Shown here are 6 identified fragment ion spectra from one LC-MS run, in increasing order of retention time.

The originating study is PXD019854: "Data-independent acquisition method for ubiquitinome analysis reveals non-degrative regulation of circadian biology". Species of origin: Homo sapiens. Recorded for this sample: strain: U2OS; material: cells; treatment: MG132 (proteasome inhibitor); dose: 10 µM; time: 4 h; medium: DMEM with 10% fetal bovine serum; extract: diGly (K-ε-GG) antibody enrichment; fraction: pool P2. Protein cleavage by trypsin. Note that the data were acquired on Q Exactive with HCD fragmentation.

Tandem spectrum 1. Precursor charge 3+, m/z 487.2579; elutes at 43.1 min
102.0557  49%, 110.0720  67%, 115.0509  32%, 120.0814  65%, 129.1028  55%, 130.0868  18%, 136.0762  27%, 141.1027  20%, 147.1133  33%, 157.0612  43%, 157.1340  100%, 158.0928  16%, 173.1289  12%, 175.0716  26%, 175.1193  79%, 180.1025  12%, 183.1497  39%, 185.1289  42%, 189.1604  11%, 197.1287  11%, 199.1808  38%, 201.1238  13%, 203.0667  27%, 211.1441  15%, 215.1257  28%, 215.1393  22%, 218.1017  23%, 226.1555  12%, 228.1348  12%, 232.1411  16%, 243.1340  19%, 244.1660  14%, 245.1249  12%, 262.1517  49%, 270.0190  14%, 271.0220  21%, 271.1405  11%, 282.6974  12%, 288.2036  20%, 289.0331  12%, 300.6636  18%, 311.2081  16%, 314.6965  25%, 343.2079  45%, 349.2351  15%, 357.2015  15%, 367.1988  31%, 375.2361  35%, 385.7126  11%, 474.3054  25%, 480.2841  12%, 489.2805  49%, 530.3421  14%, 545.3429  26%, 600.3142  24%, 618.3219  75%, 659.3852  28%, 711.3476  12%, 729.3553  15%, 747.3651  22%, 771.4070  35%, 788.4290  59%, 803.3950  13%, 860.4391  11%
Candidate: PLK(+114.04)M(+15.99)LEENLSR
Chance of being right: 0.99
PTMs: a diglycine remnant of ubiquitin on K3 and oxidation on M4
Elemental formula: C61H106N18O21S
Peak annotations:
175.1193 → y1
262.1517 → y2
375.2361 → y3
489.2805 → y4
618.3219 → y5
747.3651 → y6
860.4391 → y7
211.1441 → b2
600.3142 → b4
300.6636 → b4++
357.2015 → b5++
158.0928 → y1-NH3
245.1249 → y2-NH3
729.3553 → y6-H2O
183.1497 → a2
102.0557 → imm(E)

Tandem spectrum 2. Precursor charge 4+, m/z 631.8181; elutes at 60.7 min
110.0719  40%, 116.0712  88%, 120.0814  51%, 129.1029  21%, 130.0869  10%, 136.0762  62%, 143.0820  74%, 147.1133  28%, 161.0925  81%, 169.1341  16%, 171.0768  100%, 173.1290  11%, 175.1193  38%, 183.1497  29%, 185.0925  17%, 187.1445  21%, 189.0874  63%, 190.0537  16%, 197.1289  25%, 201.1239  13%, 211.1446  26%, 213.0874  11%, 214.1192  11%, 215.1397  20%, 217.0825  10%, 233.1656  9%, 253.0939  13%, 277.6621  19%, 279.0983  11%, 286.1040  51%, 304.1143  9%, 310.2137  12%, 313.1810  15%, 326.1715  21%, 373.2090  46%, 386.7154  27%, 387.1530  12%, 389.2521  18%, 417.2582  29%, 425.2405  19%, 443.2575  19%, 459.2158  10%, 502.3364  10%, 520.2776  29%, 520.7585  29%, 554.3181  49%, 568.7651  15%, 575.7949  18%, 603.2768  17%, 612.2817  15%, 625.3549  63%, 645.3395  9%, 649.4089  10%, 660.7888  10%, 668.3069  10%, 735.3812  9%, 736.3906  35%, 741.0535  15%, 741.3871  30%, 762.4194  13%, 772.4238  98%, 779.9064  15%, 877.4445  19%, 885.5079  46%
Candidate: STDPLVDHTSPSSDSLLFAHK(+114.04)R
Chance of being right: 0.90
PTMs: a diglycine remnant of ubiquitin on K21
Elemental formula: C108H170N32O38
Peak annotations:
175.1193 → y1
417.2582 → y2
554.3181 → y3
277.6621 → y3++
625.3549 → y4
313.1810 → y4++
772.4238 → y5
386.7154 → y5++
885.5079 → y6
443.2575 → y6++
736.3906 → y12++
779.9064 → y13++
520.2776 → y13+++
741.0535 → y19+++
189.0874 → b2
304.1143 → b3
171.0768 → b2-H2O
286.1040 → b3-H2O
161.0925 → a2
173.1290 → int. SL-CO
183.1497 → int. PL-CO
185.0925 → int. SP
201.1239 → int. SL
211.1446 → int. PL
213.0874 → int. DP
217.0825 → int. TD
253.0939 → int. DH
310.2137 → int. PLV
326.1715 → int. DPL
387.1530 → int. PSSD
425.2405 → int. DPLV
110.0719 → imm(H)
120.0814 → imm(F)
741.3871 → y19+++ M+1

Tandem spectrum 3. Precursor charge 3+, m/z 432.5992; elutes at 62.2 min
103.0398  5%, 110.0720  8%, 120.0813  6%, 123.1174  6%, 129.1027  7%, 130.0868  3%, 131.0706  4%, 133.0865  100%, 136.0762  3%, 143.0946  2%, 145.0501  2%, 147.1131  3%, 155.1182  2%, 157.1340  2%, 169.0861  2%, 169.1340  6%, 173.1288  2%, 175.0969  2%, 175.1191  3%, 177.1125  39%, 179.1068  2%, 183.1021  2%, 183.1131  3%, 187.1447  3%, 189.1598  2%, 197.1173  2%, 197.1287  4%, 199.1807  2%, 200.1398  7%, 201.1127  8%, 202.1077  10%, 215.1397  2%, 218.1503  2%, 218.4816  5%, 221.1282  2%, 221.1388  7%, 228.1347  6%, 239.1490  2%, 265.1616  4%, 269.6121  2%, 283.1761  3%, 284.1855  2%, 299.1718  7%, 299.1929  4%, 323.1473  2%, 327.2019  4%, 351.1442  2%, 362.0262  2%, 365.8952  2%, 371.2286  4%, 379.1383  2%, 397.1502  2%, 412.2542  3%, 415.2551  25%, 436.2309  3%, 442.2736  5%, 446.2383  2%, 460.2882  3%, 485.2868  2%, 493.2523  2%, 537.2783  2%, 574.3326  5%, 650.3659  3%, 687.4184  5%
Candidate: NLAIPVINK(+114.04)AK as its M+1 isotope
Chance of being right: 0.90
PTMs: a diglycine remnant of ubiquitin on K9
Elemental formula: C58H103N17O16
Peak annotations:
147.1131 → y1
218.1503 → y2
460.2882 → y3
574.3326 → y4
687.4184 → y5
442.2736 → y7++
228.1347 → b2
299.1718 → b3
412.2542 → b4
129.1027 → y1-H2O
130.0868 → y1-NH3
200.1398 → a2

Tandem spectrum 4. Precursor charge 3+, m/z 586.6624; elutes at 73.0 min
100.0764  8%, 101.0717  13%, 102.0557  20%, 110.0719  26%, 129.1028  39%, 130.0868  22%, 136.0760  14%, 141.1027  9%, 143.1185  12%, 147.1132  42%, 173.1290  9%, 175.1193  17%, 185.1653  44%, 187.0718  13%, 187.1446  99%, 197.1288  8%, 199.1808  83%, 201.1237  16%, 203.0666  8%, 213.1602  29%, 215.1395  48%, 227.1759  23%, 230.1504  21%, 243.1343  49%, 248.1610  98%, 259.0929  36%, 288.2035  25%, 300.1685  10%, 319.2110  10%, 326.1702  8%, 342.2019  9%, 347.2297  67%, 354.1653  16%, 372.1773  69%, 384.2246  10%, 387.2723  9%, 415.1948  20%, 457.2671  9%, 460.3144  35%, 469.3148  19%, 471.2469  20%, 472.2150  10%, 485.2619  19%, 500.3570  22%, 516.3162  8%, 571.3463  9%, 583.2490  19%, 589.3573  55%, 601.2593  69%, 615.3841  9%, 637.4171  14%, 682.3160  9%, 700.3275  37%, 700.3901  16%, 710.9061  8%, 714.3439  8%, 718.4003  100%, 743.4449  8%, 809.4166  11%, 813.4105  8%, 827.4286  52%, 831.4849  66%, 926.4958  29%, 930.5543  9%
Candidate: LIK(+114.04)GDGEVLEEIVTK as its M+1 isotope
Chance of being right: 0.99
PTMs: a diglycine remnant of ubiquitin on K3
Elemental formula: C77H133N19O27
Peak annotations:
147.1132 → y1
248.1610 → y2
347.2297 → y3
460.3144 → y4
589.3573 → y5
718.4003 → y6
831.4849 → y7
930.5543 → y8
227.1759 → b2
469.3148 → b3
827.4286 → b7
926.4958 → b8
129.1028 → y1-H2O
130.0868 → y1-NH3
230.1504 → y2-H2O
571.3463 → y5-H2O
700.3901 → y6-H2O
457.2671 → y8-NH3++
809.4166 → b7-H2O
199.1808 → a2
173.1290 → int. VT-CO
185.1653 → int. VL-CO
187.0718 → int. GE
201.1237 → int. VT
213.1602 → int. VL
215.1395 → int. LE-CO
243.1343 → int. LE
259.0929 → int. EE
300.1685 → int. K(+114.04)G
342.2019 → int. EVL
354.1653 → int. LEE-H2O
372.1773 → int. LEE
415.1948 → int. K(+114.04)GD
471.2469 → int. EVLE
472.2150 → int. K(+114.04)GDG
485.2619 → int. LEEI
102.0557 → imm(E)

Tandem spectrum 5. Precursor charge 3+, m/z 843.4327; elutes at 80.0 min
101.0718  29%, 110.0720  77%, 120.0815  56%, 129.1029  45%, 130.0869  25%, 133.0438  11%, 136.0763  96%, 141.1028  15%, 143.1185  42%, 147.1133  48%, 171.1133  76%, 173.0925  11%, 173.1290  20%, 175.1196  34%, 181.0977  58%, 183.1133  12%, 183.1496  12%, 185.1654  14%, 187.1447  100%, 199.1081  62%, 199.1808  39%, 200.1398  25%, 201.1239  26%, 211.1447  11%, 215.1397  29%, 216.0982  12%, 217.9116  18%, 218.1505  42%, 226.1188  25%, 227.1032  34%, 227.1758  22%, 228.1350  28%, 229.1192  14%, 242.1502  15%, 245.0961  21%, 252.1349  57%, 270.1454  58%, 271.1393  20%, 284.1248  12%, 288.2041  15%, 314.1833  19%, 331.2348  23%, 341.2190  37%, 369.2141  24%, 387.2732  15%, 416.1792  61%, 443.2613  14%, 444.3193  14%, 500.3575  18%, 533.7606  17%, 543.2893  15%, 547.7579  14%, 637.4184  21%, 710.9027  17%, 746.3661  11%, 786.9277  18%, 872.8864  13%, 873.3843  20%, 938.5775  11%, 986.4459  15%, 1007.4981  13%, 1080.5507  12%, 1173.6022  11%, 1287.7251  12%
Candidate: PTAVNGC(+57.02)VTGHFTSAEDLNLLIAK
Chance of being right: 0.90
PTMs: carbamidomethylation on C7
Elemental formula: C110H178N30O36S
Peak annotations:
147.1133 → y1
218.1505 → y2
331.2348 → y3
444.3193 → y4
1287.7251 → y12
1080.5507 → y20++
199.1081 → b2
270.1454 → b3
369.2141 → b4
547.7579 → b11++
872.8864 → b17++
986.4459 → b19++
129.1029 → y1-H2O
130.0869 → y1-NH3
200.1398 → y2-H2O
201.1239 → y2-NH3
181.0977 → b2-H2O
252.1349 → b3-H2O
171.1133 → a2
242.1502 → a3
341.2190 → a4
173.0925 → int. TA
199.1808 → int. LL-CO
227.1758 → int. LL
228.1350 → int. LN
229.1192 → int. DL
271.1393 → int. VNG
110.0720 → imm(H)
120.0815 → imm(F)
133.0438 → imm(C(cam))
873.3843 → b17++ M+1

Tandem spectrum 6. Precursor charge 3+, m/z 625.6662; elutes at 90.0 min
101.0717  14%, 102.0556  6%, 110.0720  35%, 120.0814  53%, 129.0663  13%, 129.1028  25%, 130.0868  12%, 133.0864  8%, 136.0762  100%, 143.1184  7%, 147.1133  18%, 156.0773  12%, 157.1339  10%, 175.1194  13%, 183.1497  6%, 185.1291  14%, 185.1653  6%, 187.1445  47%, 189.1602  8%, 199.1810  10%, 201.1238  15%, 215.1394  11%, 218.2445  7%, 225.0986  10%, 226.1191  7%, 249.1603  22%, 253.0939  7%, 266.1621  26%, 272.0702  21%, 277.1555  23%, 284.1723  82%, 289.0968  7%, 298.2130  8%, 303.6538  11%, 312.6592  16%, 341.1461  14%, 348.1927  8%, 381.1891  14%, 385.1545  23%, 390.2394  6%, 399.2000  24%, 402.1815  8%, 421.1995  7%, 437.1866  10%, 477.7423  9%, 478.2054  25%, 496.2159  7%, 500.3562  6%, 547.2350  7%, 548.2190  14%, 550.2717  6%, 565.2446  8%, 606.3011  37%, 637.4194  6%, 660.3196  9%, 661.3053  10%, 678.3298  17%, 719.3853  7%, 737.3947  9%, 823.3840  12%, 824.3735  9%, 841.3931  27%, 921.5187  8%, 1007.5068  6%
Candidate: QC(+57.02)LYLYLALLPQN(+0.98)HK
Chance of being right: 0.98
PTMs: carbamidomethylation on C2 and deamidation on N13
Elemental formula: C87H135N21O23S
Peak annotations:
147.1133 → y1
284.1723 → y2
399.2000 → y3
312.6592 → y5++
737.3947 → y6
921.5187 → y8
289.0968 → b2
402.1815 → b3
565.2446 → b4
678.3298 → b5
841.3931 → b6
129.1028 → y1-H2O
130.0868 → y1-NH3
266.1621 → y2-H2O
381.1891 → y3-H2O
272.0702 → b2-NH3
385.1545 → b3-NH3
547.2350 → b4-H2O
548.2190 → b4-NH3
660.3196 → b5-H2O
661.3053 → b5-NH3
823.3840 → b6-H2O
824.3735 → b6-NH3
1007.5068 → b8-H2O
101.0717 → a1
157.1339 → int. LA-CO
185.1291 → int. LA
225.0986 → int. N(+0.98)H-CO
226.1191 → int. PQ
249.1603 → int. LY-CO
253.0939 → int. N(+0.98)H
277.1555 → int. LY
298.2130 → int. LAL
341.1461 → int. PQN(+0.98)
348.1927 → int. YLA
390.2394 → int. LYL
437.1866 → int. C(+57.02)LY
478.2054 → int. PQN(+0.98)H
550.2717 → int. C(+57.02)LYL
110.0720 → imm(H)
136.0762 → imm(Y)